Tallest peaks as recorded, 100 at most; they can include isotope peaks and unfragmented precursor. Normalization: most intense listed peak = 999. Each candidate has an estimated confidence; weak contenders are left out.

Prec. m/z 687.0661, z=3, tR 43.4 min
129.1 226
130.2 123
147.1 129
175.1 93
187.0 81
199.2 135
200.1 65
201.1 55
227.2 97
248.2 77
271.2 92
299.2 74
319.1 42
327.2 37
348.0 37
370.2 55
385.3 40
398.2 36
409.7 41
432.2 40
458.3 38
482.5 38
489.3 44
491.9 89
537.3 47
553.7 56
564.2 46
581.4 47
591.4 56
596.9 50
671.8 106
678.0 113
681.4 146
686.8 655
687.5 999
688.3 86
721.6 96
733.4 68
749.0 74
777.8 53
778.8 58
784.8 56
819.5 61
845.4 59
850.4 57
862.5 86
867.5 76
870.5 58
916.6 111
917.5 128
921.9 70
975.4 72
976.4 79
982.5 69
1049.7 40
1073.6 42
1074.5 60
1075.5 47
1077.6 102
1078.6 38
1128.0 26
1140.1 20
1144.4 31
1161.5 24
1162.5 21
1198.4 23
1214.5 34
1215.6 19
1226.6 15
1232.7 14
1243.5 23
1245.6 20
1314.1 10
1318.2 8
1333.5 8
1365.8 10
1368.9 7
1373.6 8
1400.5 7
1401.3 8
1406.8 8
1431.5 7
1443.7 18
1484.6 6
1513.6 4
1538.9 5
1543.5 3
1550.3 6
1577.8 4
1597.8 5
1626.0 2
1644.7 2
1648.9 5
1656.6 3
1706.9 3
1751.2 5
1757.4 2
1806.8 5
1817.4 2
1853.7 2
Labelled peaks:
129.1 y1-H2O
147.1 y1
199.2 a2
227.2 b2
248.2 y2
319.1 y3
398.2 y10+++
432.2 y4
491.9 y8++
581.4 b14+++
596.9 y10++
671.8 b11++
681.4 precursor-H2O+++
721.6 b12++
845.4 y7
850.4 b7-NH3
862.5 b14-NH3++ or b14-H2O++
867.5 b7
917.5 y15++
982.5 y8
1077.6 b9
Top hit: IIINRQEPLHQVWLATK - almost certain, 99%
Monoisotopic mass: 2058.1738 Da
Share of listed intensity explained: 30%
Backbone bonds with an ion: 10 of 16
Observed mass: 2058.176 Da

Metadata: Peptides were produced with trypsin as the protease. Tandem mass spectra were obtained on Orbitrap Fusion by means of HCD fragmentation. Fragment tolerance: 0.5 m/z.